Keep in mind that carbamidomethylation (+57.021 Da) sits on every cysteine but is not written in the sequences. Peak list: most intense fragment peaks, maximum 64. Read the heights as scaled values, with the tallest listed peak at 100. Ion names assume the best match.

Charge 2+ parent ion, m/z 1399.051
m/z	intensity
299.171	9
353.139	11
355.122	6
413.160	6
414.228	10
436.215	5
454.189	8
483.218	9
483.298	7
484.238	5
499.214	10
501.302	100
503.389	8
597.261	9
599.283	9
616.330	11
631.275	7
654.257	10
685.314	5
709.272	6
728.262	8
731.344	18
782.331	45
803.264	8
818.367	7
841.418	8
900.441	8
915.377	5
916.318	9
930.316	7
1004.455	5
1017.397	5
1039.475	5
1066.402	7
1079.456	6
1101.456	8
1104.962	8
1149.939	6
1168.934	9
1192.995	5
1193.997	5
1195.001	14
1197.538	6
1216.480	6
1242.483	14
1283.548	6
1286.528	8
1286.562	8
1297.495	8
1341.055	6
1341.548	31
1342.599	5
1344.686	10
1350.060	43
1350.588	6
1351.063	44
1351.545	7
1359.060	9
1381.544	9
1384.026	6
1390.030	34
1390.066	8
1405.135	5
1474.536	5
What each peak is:
* 501.302 = y4
* 616.330 = y5
* 731.344 = y6
* 1004.455 = y9
* 1149.939 = y21++
* 499.214 = b5
* 782.331 = b8
* 1039.475 = b10
* 483.298 = y4-H2O
* 728.262 = y13-NH3++
* 1192.995 = y23-H3PO4++
* 1297.495 = y24-NH3++
* 1079.456 = b11-NH3
* 1474.536 = b14-H2O
* 1350.060 = precursor-H3PO4++
* 1390.030 = precursor-H2O++
Sequences that fit:
- EGQPSPADEKGNDS(+79.97)DGEGESDDPEKK	fair, 80%
- EGQPSPADEKGNDSDGEGES(+79.97)DDPEKK	speculative, 5%
The site of the modification is ambiguous.
Protein: Vacuolar protein sorting-associated protein 4B (VPS4B, O75351); Position in protein: 89-114; Species: Homo sapiens

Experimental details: The sample material stems from Homo sapiens. The digesting enzyme was trypsin. Analysis was carried out on autoflex.